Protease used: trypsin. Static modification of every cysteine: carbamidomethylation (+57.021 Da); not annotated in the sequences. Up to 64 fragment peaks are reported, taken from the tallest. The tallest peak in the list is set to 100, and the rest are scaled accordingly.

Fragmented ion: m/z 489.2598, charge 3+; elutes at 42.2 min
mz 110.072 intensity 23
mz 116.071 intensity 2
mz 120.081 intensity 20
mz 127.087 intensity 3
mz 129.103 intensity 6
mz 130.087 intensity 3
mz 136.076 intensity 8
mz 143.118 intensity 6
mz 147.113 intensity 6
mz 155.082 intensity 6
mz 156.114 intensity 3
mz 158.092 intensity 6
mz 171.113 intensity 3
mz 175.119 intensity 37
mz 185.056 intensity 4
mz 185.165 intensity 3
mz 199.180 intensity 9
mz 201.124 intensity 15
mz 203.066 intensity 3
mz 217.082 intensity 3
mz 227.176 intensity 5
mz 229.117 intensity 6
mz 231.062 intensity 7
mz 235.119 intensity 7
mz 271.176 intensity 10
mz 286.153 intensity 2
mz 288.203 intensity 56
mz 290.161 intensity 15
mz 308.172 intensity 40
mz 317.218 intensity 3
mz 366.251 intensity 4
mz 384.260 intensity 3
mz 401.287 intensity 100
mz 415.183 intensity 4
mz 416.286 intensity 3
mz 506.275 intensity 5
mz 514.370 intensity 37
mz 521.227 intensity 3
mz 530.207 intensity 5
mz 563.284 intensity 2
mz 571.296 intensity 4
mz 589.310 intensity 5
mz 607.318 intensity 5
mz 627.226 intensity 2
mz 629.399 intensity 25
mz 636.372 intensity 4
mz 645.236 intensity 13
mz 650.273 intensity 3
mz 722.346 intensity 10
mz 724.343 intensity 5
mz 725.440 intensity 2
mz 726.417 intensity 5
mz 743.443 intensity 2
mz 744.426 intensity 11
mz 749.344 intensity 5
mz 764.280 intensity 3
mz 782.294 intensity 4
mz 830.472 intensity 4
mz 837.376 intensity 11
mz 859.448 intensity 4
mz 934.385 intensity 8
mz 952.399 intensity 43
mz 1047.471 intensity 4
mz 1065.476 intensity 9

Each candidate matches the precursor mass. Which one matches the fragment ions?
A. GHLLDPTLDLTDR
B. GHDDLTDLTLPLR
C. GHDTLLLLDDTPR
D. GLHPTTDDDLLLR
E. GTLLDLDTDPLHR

The answer is D.

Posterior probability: 0.99
Fragment ions: imm H at 110.072; a2+ at 143.118; y1-NH3+ at 158.092; b2+ at 171.113; y1+ at 175.119; int(LL-CO) at 199.180; int(DL-CO) at 201.124; int(DD-CO) at 203.066; int(TD) at 217.082; int(LL) at 227.176; int(DL) at 229.117; int(DD) at 231.062; int(HP) at 235.119; y2-NH3+ at 271.176; y2+ at 288.203; b3-H2O+ at 290.161; b3+ at 308.172; y3-NH3+ at 384.260; y3+ at 401.287; int(PTTD) at 415.183; b5+ at 506.275; y4+ at 514.370; int(PTTDD) at 530.207; y10-NH3++ at 571.296; b6-H2O+ at 589.310; b6+ at 607.318; y5+ at 629.399; int(PTTDDD) at 645.236; b7+ at 722.346; y6-H2O+ at 726.417; y6+ at 744.426; b8+ at 837.376; y7+ at 859.448; b9-H2O+ at 934.385; b9+ at 952.399; b10-H2O+ at 1047.471; b10+ at 1065.476